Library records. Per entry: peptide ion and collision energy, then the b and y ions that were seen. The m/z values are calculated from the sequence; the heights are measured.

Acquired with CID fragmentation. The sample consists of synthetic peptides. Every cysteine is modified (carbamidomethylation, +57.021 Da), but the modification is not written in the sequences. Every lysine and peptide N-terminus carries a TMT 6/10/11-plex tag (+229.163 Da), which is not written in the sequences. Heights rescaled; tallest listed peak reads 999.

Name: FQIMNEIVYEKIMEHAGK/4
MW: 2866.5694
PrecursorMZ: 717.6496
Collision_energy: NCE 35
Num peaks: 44
301.164 20 y6+++
321.200 120 y4++
376.276 210 y1
377.239 70 b1
385.722 30 y5++
433.297 589 y2
451.242 60 y6++
457.944 50 y8+++
500.958 20 y9+++
504.334 569 y3
505.297 290 b2
507.784 30 y7++
555.313 120 y10+++
588.336 180 y11+++
618.381 420 b3
626.030 160 y12+++
641.393 340 y4
669.045 80 y13+++
686.413 579 y8++
707.059 90 y14+++
749.422 360 b4
750.934 420 y9++
770.436 200 y5
788.755 480 b15+++
812.434 400 b16+++
831.441 140 b17+++
832.466 999 y10++
863.465 140 b5
882.000 889 y11++
901.476 140 y6
927.515 300 b11++
938.542 160 y12++
984.057 140 b12++
992.507 480 b6
1003.063 60 y13++
1014.560 90 y7
1049.578 160 b13++
1060.085 50 y14++
1105.591 230 b7
1114.099 539 b14++
1125.605 20 y15++
1182.628 20 b15++
1204.660 110 b8
1496.766 10 b10

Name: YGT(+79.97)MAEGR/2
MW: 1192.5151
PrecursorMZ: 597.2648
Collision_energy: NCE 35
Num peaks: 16
175.119 60 y1
232.140 569 y2
361.183 150 y3
372.641 10 y6++
393.234 90 b1
401.152 20 y7++
432.220 150 y4
450.255 60 b2
563.261 999 y5
631.269 60 b3
744.275 30 y6
762.310 60 b4
801.296 50 y7
833.347 180 b5
962.389 370 b6
1019.411 60 b7

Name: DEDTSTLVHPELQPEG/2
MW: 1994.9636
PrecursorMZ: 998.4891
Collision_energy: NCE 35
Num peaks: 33
302.135 25 y3
345.197 125 b1
430.193 37 y4
474.240 12 b2
543.277 12 y5
589.267 137 b3
614.306 112 b9++
662.833 12 b10++
672.320 37 y6
690.314 25 b4
704.359 25 y13++
727.354 175 b11++
761.873 25 y14++
769.373 237 y7
777.346 37 b5
783.896 237 b12++
826.394 87 y15++
847.925 999 b13++
878.394 87 b6
896.452 62 b14++
906.432 150 y8
960.973 262 b15++
1005.500 12 y9
1090.547 524 b8
1118.584 25 y10
1219.632 12 y11
1227.605 524 b9
1306.664 12 y12
1407.711 87 y13
1453.701 25 b11
1566.785 25 b12
1651.781 25 y15
1694.844 25 b13